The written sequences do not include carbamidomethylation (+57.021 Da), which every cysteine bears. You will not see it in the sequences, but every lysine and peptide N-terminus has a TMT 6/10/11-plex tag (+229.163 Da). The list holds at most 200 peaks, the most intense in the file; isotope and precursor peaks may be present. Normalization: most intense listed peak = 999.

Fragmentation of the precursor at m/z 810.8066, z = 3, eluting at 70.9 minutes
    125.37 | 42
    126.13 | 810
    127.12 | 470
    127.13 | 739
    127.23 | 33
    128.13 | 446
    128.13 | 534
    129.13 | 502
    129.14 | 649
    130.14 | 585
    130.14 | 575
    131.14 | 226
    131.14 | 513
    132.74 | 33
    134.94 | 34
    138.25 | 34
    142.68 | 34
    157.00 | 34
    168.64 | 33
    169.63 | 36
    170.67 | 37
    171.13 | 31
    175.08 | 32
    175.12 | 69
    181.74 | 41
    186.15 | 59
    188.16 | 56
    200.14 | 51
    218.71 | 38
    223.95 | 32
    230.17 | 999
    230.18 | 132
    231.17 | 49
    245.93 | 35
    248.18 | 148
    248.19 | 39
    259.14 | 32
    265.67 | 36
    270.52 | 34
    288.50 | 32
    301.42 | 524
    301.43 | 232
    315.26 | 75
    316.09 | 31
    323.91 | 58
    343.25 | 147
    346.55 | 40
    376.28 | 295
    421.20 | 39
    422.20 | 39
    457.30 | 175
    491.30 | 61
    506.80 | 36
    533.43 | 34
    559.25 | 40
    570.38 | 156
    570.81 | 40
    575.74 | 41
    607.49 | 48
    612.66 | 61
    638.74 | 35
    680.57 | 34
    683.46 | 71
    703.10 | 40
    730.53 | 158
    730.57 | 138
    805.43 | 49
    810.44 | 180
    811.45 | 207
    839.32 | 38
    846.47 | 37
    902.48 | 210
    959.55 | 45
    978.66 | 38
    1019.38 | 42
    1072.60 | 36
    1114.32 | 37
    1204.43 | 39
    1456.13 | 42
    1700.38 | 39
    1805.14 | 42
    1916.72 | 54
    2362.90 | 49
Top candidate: LNLLTCQVKPNAEDK
How sure: confident, 99%
Mods: only the fixed ones
Theoretical neutral mass: 2429.3921 Da
Share of listed intensity explained: 69%
Bonds covered: 9 of 14
Protein match: Arf-GAP with SH3 domain, ANK repeat and PH domain-containing protein 1 (Asap1, Q9QWY8)
Taxon: Mus musculus
Precursor neutral mass: 2429.398 Da
Order taken from the database: T5-Q7, V8-K9, N11-E13
Peak labels:
  376.28 y1
  491.30 y2
  805.43 y5
  902.48 y6
  343.25 b1
  457.30 b2
  570.38 b3
  683.46 b4
  1072.60 b7
  315.26 a1
  230.17 tag ion
  126.13 reporter ion
  127.12 reporter ion
  127.13 reporter ion
  128.13 reporter ion
  128.13 reporter ion
  129.13 reporter ion
  129.14 reporter ion
  130.14 reporter ion
  130.14 reporter ion
  131.14 reporter ion
  131.14 reporter ion
  231.17 tag ion isotope

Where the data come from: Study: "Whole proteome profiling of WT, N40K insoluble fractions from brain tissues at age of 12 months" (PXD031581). This one is from Mus musculus. Sample conditions: run type: fraction series; material: hippocampus; time: 12 months of age; extract: RIPA-insoluble fraction (8 M urea, 2% SDS); tmt mix: wild type and N40K transgenic; fraction: 35. The digesting enzyme was trypsin. For these measurements the instrument was Q Exactive HF and fragmentation was done by HCD.